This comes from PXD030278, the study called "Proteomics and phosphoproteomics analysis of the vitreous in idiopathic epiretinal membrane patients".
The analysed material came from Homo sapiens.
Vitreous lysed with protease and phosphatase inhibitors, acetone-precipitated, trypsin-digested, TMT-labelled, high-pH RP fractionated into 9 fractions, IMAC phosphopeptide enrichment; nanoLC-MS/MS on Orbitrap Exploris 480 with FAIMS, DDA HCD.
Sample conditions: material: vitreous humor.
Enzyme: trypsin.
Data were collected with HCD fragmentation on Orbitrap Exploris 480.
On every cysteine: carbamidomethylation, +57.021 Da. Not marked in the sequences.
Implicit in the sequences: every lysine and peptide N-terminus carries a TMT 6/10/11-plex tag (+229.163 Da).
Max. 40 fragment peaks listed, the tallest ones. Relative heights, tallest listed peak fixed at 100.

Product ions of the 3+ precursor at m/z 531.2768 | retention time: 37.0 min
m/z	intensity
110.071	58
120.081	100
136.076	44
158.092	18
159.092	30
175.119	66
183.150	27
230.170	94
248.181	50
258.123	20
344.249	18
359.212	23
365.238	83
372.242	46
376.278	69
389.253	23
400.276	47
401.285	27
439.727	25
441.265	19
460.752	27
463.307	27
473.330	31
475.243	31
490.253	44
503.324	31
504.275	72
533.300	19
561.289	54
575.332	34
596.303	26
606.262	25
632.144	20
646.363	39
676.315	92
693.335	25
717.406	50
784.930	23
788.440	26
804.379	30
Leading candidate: EMADQAAAWLTR
Confidence in the match: 99%
Modified residues: only the fixed ones; Formula: C66[13C]4H111N18[15N]O21S; Explained intensity: 40%; Bonds covered: 10 of 11; From protein: Complement C4-B (C4B, P0C0L5); Protein positions: 1280-1291; Organism: Homo sapiens
Labelled peaks:
- 158.09: y1-NH3
- 159.09: Imm-W
- 175.12: y1
- 230.17: whole tag
- 359.21: b1
- 389.25: y3
- 490.25: b2
- 533.30: a3
- 561.29: b3
- 575.33: y4
- 646.36: y5
- 676.32: b4
- 717.41: y6
- 788.44: y7
- 804.38: b5